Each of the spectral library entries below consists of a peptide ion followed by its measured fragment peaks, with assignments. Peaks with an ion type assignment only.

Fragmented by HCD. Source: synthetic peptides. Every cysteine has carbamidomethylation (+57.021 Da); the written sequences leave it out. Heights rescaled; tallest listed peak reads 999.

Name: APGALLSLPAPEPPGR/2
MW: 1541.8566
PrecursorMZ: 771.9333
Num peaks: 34
141.102 34 a2
155.081 18 internal PG
169.097 26 b2
175.118 12 y1
226.118 178 b3
269.160 67 a4
297.155 117 b4
329.193 17 y3
339.202 181 internal PGAL
382.243 108 a5
385.243 10 internal ALLS
409.219 53 y4-NH3
410.238 136 b5
426.244 360 y4
452.286 115 internal PGALL
495.328 75 a6
523.323 76 b6
539.318 27 internal PGALLS
582.361 12 a7
592.343 92 b7-H2O
610.355 52 b7
635.312 15 y6-NH3
705.429 51 b8-H2O
736.411 14 y15++
803.401 24 y8-NH3
820.429 999 y8
933.512 138 y9
1002.533 12 y10-H2O
1020.544 379 y10
1117.621 11 b12
1133.628 239 y11
1246.710 107 y12
1317.742 14 y13
1374.769 62 y14
Posterior probability: 99%

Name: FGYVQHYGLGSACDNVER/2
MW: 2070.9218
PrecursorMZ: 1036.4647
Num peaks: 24
110.071 83 imm H
136.075 276 imm Y
175.119 225 y1
368.159 468 b3
429.188 76 internal QHY
467.230 128 b4
517.272 372 y4
595.277 71 b5
704.346 142 a6
732.347 260 b6
739.332 253 y13++
794.353 136 y14-H2O++
852.886 95 y15++
863.364 71 y7
895.409 163 b7
934.414 71 y16++
950.393 100 y8
1007.422 498 y9
1027.448 102 precursor-H2O++
1120.502 172 y10
1177.523 999 y11
1340.580 812 y12
1477.633 440 y13
1605.704 151 y14
Posterior probability: 99%

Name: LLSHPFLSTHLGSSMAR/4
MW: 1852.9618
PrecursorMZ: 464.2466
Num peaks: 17
110.071 210 imm H
120.080 88 imm F
199.180 289 a2
219.080 83 internal SM
225.097 401 internal SH
338.181 81 internal LSH
468.572 98 y13+++
514.261 164 y14+++
543.273 193 y15+++
551.256 100 y5
580.296 178 y11++
580.964 462 y16+++
608.272 434 y6
653.832 182 y12++
702.358 999 y13++
703.347 304 y7-H2O
721.368 146 y7
Posterior probability: 99%

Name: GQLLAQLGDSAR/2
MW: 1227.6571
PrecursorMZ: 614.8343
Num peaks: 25
169.061 133 b2-NH3
175.118 69 y1
186.087 568 b2
199.180 57 internal LL-CO
227.175 73 internal LL
246.157 33 y2
299.170 590 b3
333.187 71 y3
370.209 69 internal AQLG
384.259 48 a4
412.255 118 b4
426.271 36 internal QLLA
448.214 75 y4
466.264 37 b5-NH3
483.290 85 b5
505.235 468 y5
522.298 87 y10++
611.348 36 b6
618.319 321 y6
724.433 69 b7
729.352 41 y7-NH3
746.378 475 y7
817.414 999 y8
930.499 590 y9
1043.582 256 y10
Posterior probability: 99%